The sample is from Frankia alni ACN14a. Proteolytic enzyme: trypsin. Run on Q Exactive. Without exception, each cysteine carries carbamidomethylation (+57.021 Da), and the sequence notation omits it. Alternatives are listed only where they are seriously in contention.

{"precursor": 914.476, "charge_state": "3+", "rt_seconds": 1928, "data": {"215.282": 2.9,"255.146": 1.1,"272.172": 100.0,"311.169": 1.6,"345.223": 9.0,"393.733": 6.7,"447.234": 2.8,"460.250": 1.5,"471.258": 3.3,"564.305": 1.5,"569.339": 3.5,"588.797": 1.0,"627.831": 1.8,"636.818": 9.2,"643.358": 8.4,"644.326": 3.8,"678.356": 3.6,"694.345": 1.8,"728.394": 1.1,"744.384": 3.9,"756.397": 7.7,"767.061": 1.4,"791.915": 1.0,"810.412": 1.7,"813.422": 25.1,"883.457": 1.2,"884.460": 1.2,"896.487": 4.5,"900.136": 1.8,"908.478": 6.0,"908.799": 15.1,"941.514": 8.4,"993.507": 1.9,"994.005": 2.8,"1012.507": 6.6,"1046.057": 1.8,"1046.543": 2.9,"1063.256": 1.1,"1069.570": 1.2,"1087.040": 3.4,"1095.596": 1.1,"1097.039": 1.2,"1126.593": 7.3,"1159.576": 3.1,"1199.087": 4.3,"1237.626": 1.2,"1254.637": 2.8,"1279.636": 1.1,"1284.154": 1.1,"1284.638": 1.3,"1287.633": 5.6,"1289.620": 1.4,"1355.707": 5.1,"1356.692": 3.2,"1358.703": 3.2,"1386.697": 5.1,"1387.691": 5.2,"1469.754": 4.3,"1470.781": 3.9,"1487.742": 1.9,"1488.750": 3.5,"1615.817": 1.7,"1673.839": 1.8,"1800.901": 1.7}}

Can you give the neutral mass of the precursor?
The neutral mass is 2740.406 Da, from (m/z − 1.00728) × 3.

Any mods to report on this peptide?
No modification to report.

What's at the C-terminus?
Arginine (R)

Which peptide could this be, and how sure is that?
ALEEGQRVEFQVTQGQKGPQADAVR 90%

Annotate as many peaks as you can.
345.223 y(3)
460.250 y(4)
756.397 y(7)
813.422 y(8)
941.514 y(9)
471.258 y(9)^2
1069.570 y(10)
1126.593 y(11)
1254.637 y(12)
627.831 y(12)^2
1355.707 y(13)
678.356 y(13)^2
791.915 y(15)^2
883.457 b(8)
1012.507 b(9)
1159.576 b(10)
1287.633 b(11)
644.326 b(11)^2
1386.697 b(12)
1487.742 b(13)
744.384 b(13)^2
1615.817 b(14)
1800.901 b(16)
993.507 b(18)^2
1199.087 b(22)^2
1284.154 b(24)^2
1237.626 y(12)-17
1469.754 b(13)-18
1097.039 b(20)-18^2
1358.703 a(12)
908.478 p-18^3
908.799 p-17^3
884.460 b(8) isotope
994.005 b(18)^2 isotope
1387.691 b(12) isotope

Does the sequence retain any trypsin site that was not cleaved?
It contains 2, located after R7 and K17.

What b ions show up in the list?
b8, b9, b10, b11, b12, b13, b14, b16, b18, b22 and b24.

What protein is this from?
Cold-shock protein nucleic acid-binding domain (cspD, Q0RT26), residues 41 to 65.

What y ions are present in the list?
y3, y4, y7, y8, y9, y10, y11, y12, y13 and y15.